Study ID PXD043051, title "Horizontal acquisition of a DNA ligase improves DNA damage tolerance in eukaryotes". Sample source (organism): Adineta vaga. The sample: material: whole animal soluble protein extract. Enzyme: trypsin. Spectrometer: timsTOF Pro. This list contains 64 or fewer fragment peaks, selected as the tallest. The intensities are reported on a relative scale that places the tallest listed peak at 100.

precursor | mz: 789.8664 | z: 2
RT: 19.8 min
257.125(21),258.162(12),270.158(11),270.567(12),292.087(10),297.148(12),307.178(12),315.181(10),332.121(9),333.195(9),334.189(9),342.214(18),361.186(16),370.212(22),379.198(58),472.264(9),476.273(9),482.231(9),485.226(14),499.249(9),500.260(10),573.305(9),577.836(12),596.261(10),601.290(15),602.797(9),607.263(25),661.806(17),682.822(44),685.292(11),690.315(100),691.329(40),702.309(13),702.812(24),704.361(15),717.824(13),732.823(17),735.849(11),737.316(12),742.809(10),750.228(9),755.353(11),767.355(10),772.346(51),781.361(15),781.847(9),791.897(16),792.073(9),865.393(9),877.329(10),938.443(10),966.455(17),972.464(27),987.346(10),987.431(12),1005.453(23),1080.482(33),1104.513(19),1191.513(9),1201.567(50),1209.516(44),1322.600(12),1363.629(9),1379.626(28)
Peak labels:
333.195,y2
607.263,y4
1080.482,y8
1209.516,y9
1322.600,y10
661.806,y10++
1379.626,y11
690.315,y11++
257.125,b3
370.212,b4
499.249,b5
972.464,b9
315.181,y2-H2O
1191.513,y9-H2O
482.231,b5-NH3
596.261,b6-H2O
342.214,a4
781.361,precursor-NH3++
Top hit: AQGIEDTKENC(+57.02)WK
Assignment confidence: 99%
PTMs: carbamidomethylation on C11; Precursor mass error: +2.4 ppm; Matched intensity: 36%; Backbone bonds with an ion: 6 of 12; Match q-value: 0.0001; Observed mass: 1577.718 Da; Order taken from the database: A1-Q2, D6-E9, N10-C11, W12-K13